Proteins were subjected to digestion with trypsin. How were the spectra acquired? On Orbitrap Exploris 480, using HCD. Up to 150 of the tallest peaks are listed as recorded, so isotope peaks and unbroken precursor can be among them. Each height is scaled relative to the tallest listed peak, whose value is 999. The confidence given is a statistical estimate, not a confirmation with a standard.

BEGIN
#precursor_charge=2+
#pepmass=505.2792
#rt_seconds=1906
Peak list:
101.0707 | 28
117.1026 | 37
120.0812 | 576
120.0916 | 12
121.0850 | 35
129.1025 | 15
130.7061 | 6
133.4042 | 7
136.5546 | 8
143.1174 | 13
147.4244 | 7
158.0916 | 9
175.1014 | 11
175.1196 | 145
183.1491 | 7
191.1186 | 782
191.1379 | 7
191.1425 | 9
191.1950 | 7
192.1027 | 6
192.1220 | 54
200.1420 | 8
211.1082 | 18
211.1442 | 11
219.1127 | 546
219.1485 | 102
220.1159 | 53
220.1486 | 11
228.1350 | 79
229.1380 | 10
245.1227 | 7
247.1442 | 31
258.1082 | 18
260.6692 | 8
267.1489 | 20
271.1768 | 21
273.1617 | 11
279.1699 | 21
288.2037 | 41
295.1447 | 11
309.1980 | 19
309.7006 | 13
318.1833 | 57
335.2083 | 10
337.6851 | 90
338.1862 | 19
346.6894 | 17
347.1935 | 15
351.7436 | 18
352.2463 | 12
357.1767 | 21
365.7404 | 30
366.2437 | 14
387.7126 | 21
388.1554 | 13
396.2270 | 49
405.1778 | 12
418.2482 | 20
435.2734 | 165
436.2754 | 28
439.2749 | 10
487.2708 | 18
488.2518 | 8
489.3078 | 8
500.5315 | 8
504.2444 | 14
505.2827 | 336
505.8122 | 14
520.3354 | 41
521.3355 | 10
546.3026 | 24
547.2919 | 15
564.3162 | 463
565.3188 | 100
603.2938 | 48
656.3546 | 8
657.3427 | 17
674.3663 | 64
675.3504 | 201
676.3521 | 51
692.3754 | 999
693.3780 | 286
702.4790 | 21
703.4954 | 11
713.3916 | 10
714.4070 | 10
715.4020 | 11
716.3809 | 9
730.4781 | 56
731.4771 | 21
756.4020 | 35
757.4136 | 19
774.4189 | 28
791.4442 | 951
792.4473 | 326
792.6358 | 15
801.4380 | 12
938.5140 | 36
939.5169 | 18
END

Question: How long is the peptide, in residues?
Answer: 8 residues.

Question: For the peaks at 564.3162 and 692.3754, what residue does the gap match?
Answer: The observed gap, 128.0592, agrees with the residue mass of glutamine (Q), 128.0586.

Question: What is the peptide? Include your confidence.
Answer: AFVQEFLR (very high, 99%)

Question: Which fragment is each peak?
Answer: {"175.1196": "y1 +R", "288.2037": "y2 +L", "435.2734": "y3 +F", "564.3162": "y4 +E", "692.3754": "y5 +Q", "346.6894": "y5++", "791.4442": "y6 +V", "396.2270": "y6++", "938.5140": "y7 +F", "219.1127": "b2 +AF", "318.1833": "b3 +V", "158.0916": "y1-NH3", "271.1768": "y2-NH3", "418.2482": "y3-NH3", "546.3026": "y4-H2O", "547.2919": "y4-NH3", "674.3663": "y5-H2O", "675.3504": "y5-NH3", "337.6851": "y5-H2O++", "774.4189": "y6-NH3", "387.7126": "y6-NH3++", "191.1186": "a2", "505.2827": "p++", "200.1420": "int. VQ-CO", "219.1485": "int. FV-CO", "228.1350": "int. VQ", "247.1442": "int. FV", "258.1082": "int. QE", "357.1767": "int. VQE", "405.1778": "int. QEF", "504.2444": "int. FVQE", "101.0707": "imm(Q)", "120.0812": "imm(F)", "121.0850": "imm(F) isotope", "220.1159": "b2 isotope", "229.1380": "int. VQ isotope", "338.1862": "y5-H2O++ isotope", "347.1935": "y5++ isotope", "436.2754": "y3 isotope", "565.3188": "y4 isotope", "676.3521": "y5-NH3 isotope", "693.3780": "y5 isotope", "792.4473": "y6 isotope", "939.5169": "y7 isotope"}

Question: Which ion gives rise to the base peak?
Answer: At m/z 692.3754: y5, corresponding to the last 5 residues (QEFLR), charge 1+.

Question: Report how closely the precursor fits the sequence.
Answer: By calculation the m/z is 505.2769, which means an error of +4.5 ppm.

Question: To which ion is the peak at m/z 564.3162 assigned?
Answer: m/z 564.3162 is labelled y4, which refers to the last 4 residues (EFLR), charge 1+.